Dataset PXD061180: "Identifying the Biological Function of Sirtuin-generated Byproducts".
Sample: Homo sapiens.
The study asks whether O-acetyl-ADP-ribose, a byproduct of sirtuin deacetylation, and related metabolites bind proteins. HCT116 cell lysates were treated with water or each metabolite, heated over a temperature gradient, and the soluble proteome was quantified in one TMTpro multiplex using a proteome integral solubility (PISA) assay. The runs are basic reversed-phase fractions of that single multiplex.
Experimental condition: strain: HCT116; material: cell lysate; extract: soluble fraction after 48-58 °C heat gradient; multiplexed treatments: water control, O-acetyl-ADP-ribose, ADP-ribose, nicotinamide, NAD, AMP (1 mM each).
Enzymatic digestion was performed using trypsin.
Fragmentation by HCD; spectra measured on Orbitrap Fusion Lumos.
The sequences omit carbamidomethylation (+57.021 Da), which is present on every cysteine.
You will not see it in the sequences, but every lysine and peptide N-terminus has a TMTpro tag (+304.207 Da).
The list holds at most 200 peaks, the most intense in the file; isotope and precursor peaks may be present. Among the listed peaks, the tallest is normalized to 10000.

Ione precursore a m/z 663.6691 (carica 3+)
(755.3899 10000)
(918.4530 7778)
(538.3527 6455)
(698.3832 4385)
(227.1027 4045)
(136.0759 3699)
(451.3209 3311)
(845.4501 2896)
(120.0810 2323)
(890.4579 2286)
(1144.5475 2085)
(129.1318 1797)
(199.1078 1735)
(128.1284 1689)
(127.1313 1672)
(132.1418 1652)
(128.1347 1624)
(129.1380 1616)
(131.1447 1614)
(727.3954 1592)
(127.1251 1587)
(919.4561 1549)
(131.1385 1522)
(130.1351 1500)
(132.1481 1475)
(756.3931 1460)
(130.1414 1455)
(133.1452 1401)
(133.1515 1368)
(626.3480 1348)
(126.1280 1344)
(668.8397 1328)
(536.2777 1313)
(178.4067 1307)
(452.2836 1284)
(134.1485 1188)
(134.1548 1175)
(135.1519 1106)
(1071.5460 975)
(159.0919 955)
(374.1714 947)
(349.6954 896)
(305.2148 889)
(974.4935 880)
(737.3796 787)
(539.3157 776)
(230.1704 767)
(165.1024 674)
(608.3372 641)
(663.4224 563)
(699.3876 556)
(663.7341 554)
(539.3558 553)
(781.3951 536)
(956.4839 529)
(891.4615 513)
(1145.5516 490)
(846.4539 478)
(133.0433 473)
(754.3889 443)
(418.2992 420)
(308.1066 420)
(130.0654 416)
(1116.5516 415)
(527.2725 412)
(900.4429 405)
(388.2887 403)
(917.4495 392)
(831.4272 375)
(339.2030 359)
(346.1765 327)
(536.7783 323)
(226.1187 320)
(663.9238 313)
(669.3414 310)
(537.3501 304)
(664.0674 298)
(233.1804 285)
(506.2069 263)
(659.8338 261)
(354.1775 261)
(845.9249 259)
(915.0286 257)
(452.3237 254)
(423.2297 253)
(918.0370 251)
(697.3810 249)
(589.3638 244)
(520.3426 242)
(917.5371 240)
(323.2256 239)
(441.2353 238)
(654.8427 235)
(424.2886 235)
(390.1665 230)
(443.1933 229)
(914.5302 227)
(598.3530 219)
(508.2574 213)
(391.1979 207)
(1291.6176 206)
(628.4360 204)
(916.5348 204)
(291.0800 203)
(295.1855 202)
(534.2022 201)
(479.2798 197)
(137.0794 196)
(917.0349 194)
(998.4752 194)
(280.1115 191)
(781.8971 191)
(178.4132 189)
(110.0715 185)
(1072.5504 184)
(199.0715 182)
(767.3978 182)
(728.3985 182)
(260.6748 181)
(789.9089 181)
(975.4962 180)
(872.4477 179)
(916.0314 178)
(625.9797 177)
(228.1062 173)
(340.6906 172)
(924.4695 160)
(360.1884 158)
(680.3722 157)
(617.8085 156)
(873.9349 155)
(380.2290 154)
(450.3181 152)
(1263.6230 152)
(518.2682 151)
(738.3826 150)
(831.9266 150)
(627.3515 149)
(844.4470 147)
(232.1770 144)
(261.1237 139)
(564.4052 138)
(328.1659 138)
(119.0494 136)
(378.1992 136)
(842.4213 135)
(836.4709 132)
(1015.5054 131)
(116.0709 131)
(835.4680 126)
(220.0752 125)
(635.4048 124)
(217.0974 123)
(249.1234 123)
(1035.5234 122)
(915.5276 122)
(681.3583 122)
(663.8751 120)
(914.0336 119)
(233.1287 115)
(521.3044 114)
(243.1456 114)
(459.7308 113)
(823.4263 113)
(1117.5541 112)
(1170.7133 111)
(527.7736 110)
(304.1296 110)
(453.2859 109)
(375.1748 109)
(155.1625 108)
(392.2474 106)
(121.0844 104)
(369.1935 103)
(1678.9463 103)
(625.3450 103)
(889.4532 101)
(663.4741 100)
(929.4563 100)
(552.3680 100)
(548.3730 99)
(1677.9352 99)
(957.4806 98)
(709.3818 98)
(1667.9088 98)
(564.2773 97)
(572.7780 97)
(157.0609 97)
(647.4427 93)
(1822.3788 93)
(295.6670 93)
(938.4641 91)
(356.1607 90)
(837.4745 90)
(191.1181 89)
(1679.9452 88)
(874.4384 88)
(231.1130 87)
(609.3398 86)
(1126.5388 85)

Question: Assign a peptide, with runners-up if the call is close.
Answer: FSSEYPEFCSK (prob. 0.99)

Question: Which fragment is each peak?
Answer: 451.3209: y1; 538.3527: y2; 698.3832: y3; 349.6954: y3++; 845.4501: y4; 423.2297: y4++; 974.4935: y5; 1071.5460: y6; 536.2777: y6++; 617.8085: y7++; 452.2836: b1; 539.3157: b2; 626.3480: b3; 755.3899: b4; 918.4530: b5; 1015.5054: b6; 1144.5475: b7; 1291.6176: b8; 520.3426: y2-H2O; 260.6748: y2-H2O++; 680.3722: y3-H2O; 681.3583: y3-NH3; 340.6906: y3-H2O++; 956.4839: y5-H2O; 527.2725: y6-H2O++; 521.3044: b2-H2O; 608.3372: b3-H2O; 737.3796: b4-H2O; 900.4429: b5-H2O; 1126.5388: b7-H2O; 424.2886: a1; 598.3530: a3; 727.3954: a4; 890.4579: a5; 1116.5516: a7; 1263.6230: a8; 199.1078: internal-PE-CO; 227.1027: internal-PE; 233.1287: internal-YP-CO; 261.1237: internal-YP; 280.1115: internal-FC-CO; 308.1066: internal-FC; 356.1607: internal-PEF-H2O; 374.1714: internal-PEF; 390.1665: internal-EYP; 534.2022: internal-PEFC; 120.0810: F immonium; 133.0433: C(cam) immonium; 136.0759: Y immonium; 305.2148: intact tag; 126.1280: tag reporter; 127.1251: tag reporter; 127.1313: tag reporter; 128.1284: tag reporter; 128.1347: tag reporter; 129.1318: tag reporter; 129.1380: tag reporter; 130.1351: tag reporter; 130.1414: tag reporter; 131.1385: tag reporter; 131.1447: tag reporter; 132.1418: tag reporter; 132.1481: tag reporter; 133.1452: tag reporter; 133.1515: tag reporter; 134.1485: tag reporter; 134.1548: tag reporter; 135.1519: tag reporter; 121.0844: F immonium iso1; 137.0794: Y immonium iso1; 228.1062: internal-PE iso1; 375.1748: internal-PEF iso1; 452.3237: y1 iso1; 453.2859: b1 iso1; 527.7736: y6-H2O++ iso1; 536.7783: y6++ iso1; 539.3558: y2 iso1; 609.3398: b3-H2O iso1; 627.3515: b3 iso1; 699.3876: y3 iso1; 728.3985: a4 iso1; 738.3826: b4-H2O iso1; 756.3931: b4 iso1; 846.4539: y4 iso1; 891.4615: a5 iso1; 919.4561: b5 iso1; 957.4806: y5-H2O iso1; 975.4962: y5 iso1; 1072.5504: y6 iso1; 1117.5541: a7 iso1; 1145.5516: b7 iso1

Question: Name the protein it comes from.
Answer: Dual specificity protein phosphatase 4 (DUSP4, Q13115), residues 150 to 160.